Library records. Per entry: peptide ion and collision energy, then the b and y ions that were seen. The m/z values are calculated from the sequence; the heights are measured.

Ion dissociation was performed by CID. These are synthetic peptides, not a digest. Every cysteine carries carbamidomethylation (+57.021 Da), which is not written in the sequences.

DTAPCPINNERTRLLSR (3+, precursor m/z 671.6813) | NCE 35
- [217.082, 11] (b2)
- [262.151, 4] (y2)
- [288.119, 14] (b3)
- [373.238, 24] (y6^2+)
- [375.235, 7] (y3)
- [385.172, 9] (b4)
- [451.288, 104] (y7^2+)
- [488.319, 25] (y4)
- [515.809, 26] (y8^2+)
- [545.202, 100] (b5)
- [629.852, 49] (y10^2+)
- [642.255, 26] (b6)
- [685.312, 4] (b12^2+)
- [686.394, 11] (y11^2+)
- [734.921, 310] (y12^2+)
- [745.468, 22] (y6)
- [755.339, 21] (b7)
- [763.362, 31] (b13^2+)
- [814.936, 110] (y13^2+)
- [819.904, 15] (b14^2+)
- [863.462, 999] (y14^2+)
- [869.382, 19] (b8)
- [876.446, 19] (b15^2+)
- [898.981, 130] (y15^2+)
- [901.569, 22] (y7)
- [919.963, 70] (b16^2+)
- [949.505, 4] (y16^2+)
- [983.425, 4] (b9)
- [1030.612, 4] (y8)
- [1112.468, 9] (b10)
- [1144.655, 1] (y9)

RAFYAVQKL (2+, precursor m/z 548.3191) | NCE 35
- [228.146, 23] (b2)
- [244.166, 3] (y4^2+)
- [260.197, 190] (y2)
- [305.161, 9] (b5^2+)
- [354.695, 28] (b6^2+)
- [361.216, 1] (y6^2+)
- [375.214, 26] (b3)
- [388.255, 40] (y3)
- [418.724, 7] (b7^2+)
- [470.269, 4] (y8^2+)
- [482.772, 29] (b8^2+)
- [487.324, 27] (y4)
- [538.277, 65] (b4)
- [558.361, 14] (y5)
- [609.314, 274] (b5)
- [708.383, 693] (b6)
- [721.424, 10] (y6)
- [836.441, 999] (b7)
- [868.493, 5] (y7)
- [939.530, 8] (y8)
- [964.536, 49] (b8)

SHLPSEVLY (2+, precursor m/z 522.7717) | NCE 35
- [182.081, 253] (y1)
- [225.098, 6] (b2)
- [295.165, 419] (y2)
- [326.158, 1] (b6^2+)
- [338.182, 24] (b3)
- [375.693, 179] (b7^2+)
- [394.234, 20] (y3)
- [432.235, 999] (b8^2+)
- [435.235, 2] (b4)
- [479.256, 2] (y8^2+)
- [523.276, 2] (y4)
- [610.308, 4] (y5)
- [651.310, 47] (b6)
- [707.361, 14] (y6)
- [750.378, 647] (b7)
- [820.445, 2] (y7)
- [863.462, 629] (b8)

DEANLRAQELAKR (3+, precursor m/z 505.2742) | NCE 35
- [152.111, 1] (y2^2+)
- [175.119, 47] (y1)
- [187.629, 10] (y3^2+)
- [244.171, 52] (y4^2+)
- [245.077, 192] (b2)
- [303.214, 25] (y2)
- [308.692, 8] (y5^2+)
- [316.114, 31] (b3)
- [350.175, 15] (b6^2+)
- [372.722, 13] (y6^2+)
- [374.251, 90] (y3)
- [385.693, 40] (b7^2+)
- [408.240, 33] (y7^2+)
- [430.157, 32] (b4)
- [449.723, 30] (b8^2+)
- [486.291, 277] (y8^2+)
- [487.335, 212] (y4)
- [514.244, 31] (b9^2+)
- [543.241, 367] (b5)
- [570.786, 31] (b10^2+)
- [599.854, 419] (y10^2+)
- [606.304, 25] (b11^2+)
- [616.378, 97] (y5)
- [635.373, 999] (y11^2+)
- [670.352, 10] (b12^2+)
- [699.342, 68] (b6)
- [699.894, 68] (y12^2+)
- [744.436, 15] (y6)
- [770.379, 14] (b7)
- [815.473, 26] (y7)
- [898.438, 9] (b8)
- [971.574, 1] (y8)
- [1027.480, 16] (b9)
- [1140.564, 2] (b10)
- [1211.601, 4] (b11)

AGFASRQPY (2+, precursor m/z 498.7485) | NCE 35
- [182.081, 20] (y1)
- [276.134, 189] (b3)
- [279.134, 748] (y2)
- [282.150, 1] (y4^2+)
- [295.656, 2] (b6^2+)
- [347.171, 177] (b4)
- [359.685, 35] (b7^2+)
- [361.185, 13] (y6^2+)
- [407.193, 51] (y3)
- [408.212, 192] (b8^2+)
- [434.719, 470] (y7^2+)
- [463.230, 65] (y8^2+)
- [563.294, 158] (y4)
- [590.305, 153] (b6)
- [650.326, 588] (y5)
- [718.363, 999] (b7)
- [721.363, 367] (y6)
- [815.416, 5] (b8)
- [868.431, 17] (y7)
- [925.453, 6] (y8)

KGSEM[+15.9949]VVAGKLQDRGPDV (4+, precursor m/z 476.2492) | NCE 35
- [186.124, 6] (b2)
- [201.603, 1] (b4^2+)
- [233.113, 1] (y2)
- [272.148, 1] (y5^2+)
- [273.156, 2] (b3)
- [275.121, 82] (b5^2+)
- [324.655, 109] (b6^2+)
- [330.166, 1] (y3)
- [335.180, 1] (b10^3+)
- [343.189, 5] (y9^3+)
- [362.196, 4] (y10^3+)
- [372.874, 3] (b11^3+)
- [374.189, 344] (b7^2+)
- [385.875, 67] (y11^3+)
- [387.187, 4] (y4)
- [393.691, 1] (y7^2+)
- [402.198, 14] (b4)
- [409.707, 111] (b8^2+)
- [415.560, 10] (b12^3+)
- [418.898, 366] (y12^3+)
- [438.218, 12] (b9^2+)
- [450.233, 2] (y8^2+)
- [451.921, 59] (y13^3+)
- [453.903, 5] (b13^3+)
- [500.933, 16] (y14^3+)
- [502.266, 7] (b10^2+)
- [505.936, 5] (b14^3+)
- [514.280, 8] (y9^2+)
- [524.944, 3] (b15^3+)
- [542.791, 250] (y10^2+)
- [543.289, 173] (y5)
- [549.234, 175] (b5)
- [557.294, 8] (b16^3+)
- [558.808, 5] (b11^2+)
- [572.958, 5] (y16^3+)
- [578.309, 999] (y11^2+)
- [591.965, 23] (y17^3+)
- [595.637, 109] (b17^3+)
- [627.844, 646] (y12^2+)
- [648.302, 369] (b6)
- [658.315, 4] (y6)
- [677.378, 126] (y13^2+)
- [680.350, 2] (b13^2+)
- [747.371, 33] (b7)
- [758.401, 1] (b14^2+)
- [786.374, 1] (y7)
- [818.408, 1] (b8)
- [835.438, 1] (b16^2+)
- [899.458, 1] (y8)

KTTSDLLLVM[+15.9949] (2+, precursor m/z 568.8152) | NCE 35
- [166.053, 163] (y1)
- [230.150, 9] (b2)
- [265.122, 367] (y2)
- [267.132, 1] (b5^2+)
- [331.198, 9] (b3)
- [378.206, 320] (y3)
- [380.216, 3] (b7^2+)
- [418.230, 6] (b4)
- [436.758, 29] (b8^2+)
- [486.292, 75] (b9^2+)
- [491.290, 123] (y4)
- [533.257, 41] (b5)
- [604.374, 27] (y5)
- [646.341, 113] (b6)
- [719.401, 17] (y6)
- [759.425, 404] (b7)
- [806.433, 15] (y7)
- [872.509, 610] (b8)
- [907.480, 14] (y8)
- [971.577, 999] (b9)